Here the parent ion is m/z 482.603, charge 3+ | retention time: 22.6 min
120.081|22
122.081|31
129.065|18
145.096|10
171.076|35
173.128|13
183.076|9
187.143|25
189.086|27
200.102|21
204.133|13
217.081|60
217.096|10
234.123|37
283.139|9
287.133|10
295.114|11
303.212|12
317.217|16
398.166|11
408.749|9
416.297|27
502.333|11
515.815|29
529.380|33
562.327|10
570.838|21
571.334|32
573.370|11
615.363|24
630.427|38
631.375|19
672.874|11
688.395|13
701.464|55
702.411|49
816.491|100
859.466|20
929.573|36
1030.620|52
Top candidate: TDAQTLDATLIRK - 99%
PTMs: none
Calculated mass: 1444.7886 Da
Explained intensity: 60%
Cleavages seen: 10 of 12
Neutral mass: 1444.787 Da
Peak identities:
120.081|22 ?
122.081|31 ?
129.065|18 ?
145.096|10 ?
171.076|35 ?
173.128|13 ?
183.076|9 ?
187.143|25 ?
189.086|27 a2
200.102|21 AQ internal
204.133|13 ?
217.081|60 b2
217.096|10 ?
234.123|37 ?
283.139|9 ?
287.133|10 ?
295.114|11 ?
303.212|12 y2
317.217|16 ?
398.166|11 b4-H2O
408.749|9 y7++
416.297|27 y3
502.333|11 ?
515.815|29 y9++
529.380|33 y4
562.327|10 ?
570.838|21 y10-H2O++
571.334|32 y10-NH3++
573.370|11 ?
615.363|24 y11++
630.427|38 y5
631.375|19 ?
672.874|11 y12++
688.395|13 ?
701.464|55 y6
702.411|49 ?
816.491|100 y7
859.466|20 ?
929.573|36 y8
1030.620|52 y9

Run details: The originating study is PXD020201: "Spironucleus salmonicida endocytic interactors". Derived from Spironucleus salmonicida. Native anti-HA co-immunoprecipitation from wild-type and HA-CHC transgenic S. salmonicida trophozoites without cross-linking; SDS-PAGE, Instant blue staining, in-gel trypsin digestion; label-free LC-MS/MS on Orbitrap Fusion Lumos; Scaffold spectral-count filtering. Digestion protease: trypsin. Which instrument? Orbitrap Fusion Lumos.